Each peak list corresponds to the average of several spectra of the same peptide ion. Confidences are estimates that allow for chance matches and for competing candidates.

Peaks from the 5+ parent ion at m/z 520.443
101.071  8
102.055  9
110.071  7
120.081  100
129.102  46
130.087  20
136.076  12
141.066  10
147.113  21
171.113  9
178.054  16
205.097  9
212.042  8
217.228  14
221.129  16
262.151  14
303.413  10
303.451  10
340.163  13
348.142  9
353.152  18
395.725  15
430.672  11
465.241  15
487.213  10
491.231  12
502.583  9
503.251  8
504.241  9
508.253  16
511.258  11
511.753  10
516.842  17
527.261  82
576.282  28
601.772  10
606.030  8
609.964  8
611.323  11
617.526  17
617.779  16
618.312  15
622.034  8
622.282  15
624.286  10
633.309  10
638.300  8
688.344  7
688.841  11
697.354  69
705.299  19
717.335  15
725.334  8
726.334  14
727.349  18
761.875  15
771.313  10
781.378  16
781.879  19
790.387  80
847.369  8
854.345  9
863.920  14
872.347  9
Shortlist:
- LGSHNDM(+15.99)TFGEGTSSRDTLRDSAK | 90%
Molecular formula: C104H168N34O42S; Intensity explained: 63%; Cleavages seen: 10 of 23; Stretches of unproven order: L1-G2, S3-M7, G12-T13, S14-R16, T18-A23
Fragment assignments:
m/z 102.055: E immonium
m/z 110.071: H immonium
m/z 120.081: F immonium
m/z 129.102: y1-H2O
m/z 130.087: y1-NH3
m/z 147.113: y1
m/z 171.113: b2
m/z 205.097: int. FG
m/z 395.725: y7^2
m/z 465.241: y13^3
m/z 491.231: b5-H2O
m/z 508.253: y14^3
m/z 516.842: p-H2O^5
m/z 527.261: y15^3
m/z 576.282: y16^3
m/z 609.964: y17^3
m/z 618.312: y11^2
m/z 688.344: y13-H2O^2
m/z 688.841: y13-NH3^2
m/z 697.354: y13^2
m/z 761.875: y14^2
m/z 771.313: b7
m/z 781.378: y15-H2O^2
m/z 781.879: y15-NH3^2
m/z 790.387: y15^2
m/z 847.369: b16^2
m/z 854.345: b8-H2O
m/z 863.920: y16^2
m/z 872.347: b8

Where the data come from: organism=Escherichia coli. These are HCD spectra.